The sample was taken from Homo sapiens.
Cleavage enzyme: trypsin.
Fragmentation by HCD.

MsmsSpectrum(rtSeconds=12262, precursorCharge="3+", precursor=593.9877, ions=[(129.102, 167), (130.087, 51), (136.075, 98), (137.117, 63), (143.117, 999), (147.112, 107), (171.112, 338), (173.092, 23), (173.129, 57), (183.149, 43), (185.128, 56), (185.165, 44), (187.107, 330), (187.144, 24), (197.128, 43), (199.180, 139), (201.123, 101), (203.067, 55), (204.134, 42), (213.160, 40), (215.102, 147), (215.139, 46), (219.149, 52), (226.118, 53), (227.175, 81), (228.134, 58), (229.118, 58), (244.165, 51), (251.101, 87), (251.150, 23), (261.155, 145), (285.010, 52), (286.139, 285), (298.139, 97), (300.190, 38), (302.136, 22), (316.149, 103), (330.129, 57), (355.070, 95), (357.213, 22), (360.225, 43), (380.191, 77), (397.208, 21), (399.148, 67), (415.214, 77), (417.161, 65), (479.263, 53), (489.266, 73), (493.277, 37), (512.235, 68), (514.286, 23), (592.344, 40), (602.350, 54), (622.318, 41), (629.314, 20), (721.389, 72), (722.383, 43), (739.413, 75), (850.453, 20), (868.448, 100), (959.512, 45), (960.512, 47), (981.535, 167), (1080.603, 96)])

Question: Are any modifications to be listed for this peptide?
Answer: Yes - deamidation on Q13.

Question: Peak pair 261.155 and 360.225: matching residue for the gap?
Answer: Spacing 99.070 -> valine (V), residue mass 99.068.

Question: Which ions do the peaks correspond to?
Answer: 143.117 = a2; 171.112 = b2; 187.107 = int(DV-28); 286.139 = b3; 981.535 = y8; 129.102 = y1-18; 215.102 = int(DV); 261.155 = y2; 147.112 = y1; 316.149 = int(DSL); 201.123 = int(SL); 868.448 = y7; 298.139 = int(DSL-18); 1080.603 = y9; 380.191 = int(IEH); 739.413 = y6; 489.266 = y4; 417.161 = int(DVDS); 229.118 = int(LD); 330.129 = int(DVD); 173.129 = int(SL-28); 203.067 = int(DS); 602.350 = y5; 479.263 = int(VIEH); 130.087 = y1-17; 185.165 = int(LV-28); 360.225 = y3; 722.383 = y6-17; 213.160 = int(LV); 300.190 = int(SLV); 493.277 = int(IEHI); 251.150 = int(HI); 302.136 = int(VDS)

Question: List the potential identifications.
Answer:
1. GLDVDSLVIEHIQ(deam)VNK (high, 99%)